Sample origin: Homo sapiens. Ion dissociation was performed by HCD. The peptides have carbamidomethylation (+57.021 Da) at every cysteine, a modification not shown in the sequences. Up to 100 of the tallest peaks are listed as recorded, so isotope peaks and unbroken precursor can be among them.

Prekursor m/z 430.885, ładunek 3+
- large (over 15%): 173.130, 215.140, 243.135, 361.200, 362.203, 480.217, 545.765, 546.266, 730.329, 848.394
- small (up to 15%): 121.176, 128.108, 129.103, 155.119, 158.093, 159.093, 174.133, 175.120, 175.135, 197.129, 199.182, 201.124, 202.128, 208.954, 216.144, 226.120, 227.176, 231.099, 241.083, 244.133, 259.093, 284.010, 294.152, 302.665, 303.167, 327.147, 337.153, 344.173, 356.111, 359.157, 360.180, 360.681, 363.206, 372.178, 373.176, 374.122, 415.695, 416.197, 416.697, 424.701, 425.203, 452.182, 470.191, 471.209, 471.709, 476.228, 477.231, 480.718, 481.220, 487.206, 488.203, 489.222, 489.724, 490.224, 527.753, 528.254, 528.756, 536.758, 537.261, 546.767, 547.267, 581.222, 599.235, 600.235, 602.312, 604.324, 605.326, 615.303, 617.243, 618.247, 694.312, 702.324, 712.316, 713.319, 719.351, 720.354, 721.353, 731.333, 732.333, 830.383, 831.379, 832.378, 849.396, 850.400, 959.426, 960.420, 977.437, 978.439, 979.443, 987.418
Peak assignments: 175.12: y1, 361.20: y2, 476.23: y3, 604.32: y4, 302.67: y4^2, 719.35: y5, 360.18: y5^2, 848.39: y6, 424.70: y6^2, 977.44: y7, 489.22: y7^2, 545.77: y8^2, 602.31: y9^2, 201.12: b2, 158.09: y1-NH3, 344.17: y2-NH3, 294.15: y4-NH3^2, 702.32: y5-NH3, 830.38: y6-H2O, 415.70: y6-H2O^2, 959.43: y7-H2O, 480.22: y7-H2O^2, 536.76: y8-H2O^2, 173.13: a2, 199.18: internal-IL-CO, 215.14: internal-LE-CO, 227.18: internal-IL, 231.10: internal-EE-CO, 241.08: internal-EE-H2O, 243.14: internal-LE, 259.09: internal-EE, 356.11: internal-EED-H2O, 359.16: internal-DKD, 372.18: internal-LEE, 373.18: internal-EDK, 374.12: internal-EED, 487.21: internal-LEED, 488.20: internal-EDKD, 159.09: imm W, 174.13: a2+i, 175.14: a2+2i, 202.13: b2+i, 216.14: internal-LE-CO+i, 303.17: y4^2+i, 360.68: y5^2+i, 362.20: y2+i, 363.21: y2+2i, 416.20: y6-H2O^2+i, 416.70: y6-H2O^2+2i, 425.20: y6^2+i, 477.23: y3+i, 480.72: y7-H2O^2+i, 481.22: y7-H2O^2+2i, 489.72: y7^2+i, 490.22: y7^2+2i, 537.26: y8-H2O^2+i, 546.27: y8^2+i, 546.77: y8^2+2i, 547.27: y8^2+3i, 605.33: y4+i, 720.35: y5+i, 721.35: y5+2i, 849.40: y6+i, 850.40: y6+2i, 978.44: y7+i, 979.44: y7+2i
Call: SILEEDKDWR (0.99)
Chemical formula: C56H87N15O20
Matched intensity: 87%
Bonds covered: 9 of 9
Organism: Homo sapiens
Residues the ladder does not order: none